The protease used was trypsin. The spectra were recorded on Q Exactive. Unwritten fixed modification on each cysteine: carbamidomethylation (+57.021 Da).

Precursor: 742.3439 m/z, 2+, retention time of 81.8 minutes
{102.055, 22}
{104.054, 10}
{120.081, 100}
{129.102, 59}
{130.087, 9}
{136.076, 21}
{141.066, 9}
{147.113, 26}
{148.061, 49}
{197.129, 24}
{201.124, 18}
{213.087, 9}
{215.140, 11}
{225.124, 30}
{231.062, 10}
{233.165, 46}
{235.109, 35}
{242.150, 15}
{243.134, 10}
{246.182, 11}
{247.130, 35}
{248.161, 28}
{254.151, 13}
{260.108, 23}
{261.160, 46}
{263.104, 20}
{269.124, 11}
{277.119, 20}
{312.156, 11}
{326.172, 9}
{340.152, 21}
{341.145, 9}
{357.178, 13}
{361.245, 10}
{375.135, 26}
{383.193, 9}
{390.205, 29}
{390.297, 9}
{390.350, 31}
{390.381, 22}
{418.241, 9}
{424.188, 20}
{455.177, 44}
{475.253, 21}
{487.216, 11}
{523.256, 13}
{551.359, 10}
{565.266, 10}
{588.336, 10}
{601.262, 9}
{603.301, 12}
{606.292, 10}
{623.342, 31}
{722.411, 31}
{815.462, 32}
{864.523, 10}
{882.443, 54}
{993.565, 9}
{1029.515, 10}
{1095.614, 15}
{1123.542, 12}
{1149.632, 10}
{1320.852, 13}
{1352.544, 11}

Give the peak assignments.
y1 at 147.113 | y2 at 248.161 | y3 at 361.245 | y5 at 623.342 | y6 at 722.411 | y7 at 882.443 | y8 at 1029.515 | b2 at 225.124 | b3 at 340.152 | b4 at 455.177 | y1-H2O at 129.102 | y1-NH3 at 130.087 | a2 at 197.129 | a3 at 312.156 | int(CVD) at 375.135 | int(VDFI) at 475.253 | Imm-F at 120.081

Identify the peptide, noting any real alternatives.
[Gln->pyro-Glu]-QLDDFCVDFITK - 99%

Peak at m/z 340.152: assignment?
Ion b3 is the peak at m/z 340.152: the first 3 residues (QLD), charge 1+.

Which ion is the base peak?
m/z 120.081 corresponds to Imm-F, i.e. the immonium ion of phenylalanine.